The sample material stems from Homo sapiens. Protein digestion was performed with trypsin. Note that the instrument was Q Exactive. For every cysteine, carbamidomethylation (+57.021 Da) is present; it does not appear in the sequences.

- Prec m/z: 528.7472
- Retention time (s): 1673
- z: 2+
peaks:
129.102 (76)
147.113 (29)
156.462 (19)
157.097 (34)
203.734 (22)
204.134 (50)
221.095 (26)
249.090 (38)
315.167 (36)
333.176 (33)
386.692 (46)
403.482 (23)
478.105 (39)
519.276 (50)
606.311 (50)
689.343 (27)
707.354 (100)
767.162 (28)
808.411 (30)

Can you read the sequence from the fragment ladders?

Converting the precursor at m/z 528.7472 (2+) to neutral mass gives 1055.480 Da.

y series, C-terminal end first, starting from the mass of water plus a proton (19.018):
y1 147.113: +128.095 = K
y2 204.134: +57.021 = G
y3 333.176: +129.042 = E
y5 519.276: +186.100 = tentatively S + V, order unknown
y6 606.311: +87.035 = S
y7 707.354: +101.043 = T
y8 808.411: +101.057 = T
Going from the last y ion to the whole peptide (MH+): 248.08 = tentatively M(+15.99) + T, order unknown

Reading, N- to C-terminus: (248.08 Da)TTS(186.100 Da)EGK (unresolved stretches are given as masses).

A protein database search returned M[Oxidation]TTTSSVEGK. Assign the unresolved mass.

- M[Oxidation]T: calculated 248.083, observed 248.08
- SV: calculated 186.100, observed 186.100
Whole peptide: calculated 1055.480 Da, measured 1055.480.

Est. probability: 0.99
Marked peaks: y1-H2O 129.102, y1 147.113, y2 204.134, a2 221.095, b2 249.090, y3-H2O 315.167, y3 333.176, y5 519.276, y6 606.311, y7-H2O 689.343, y7 707.354, y8 808.411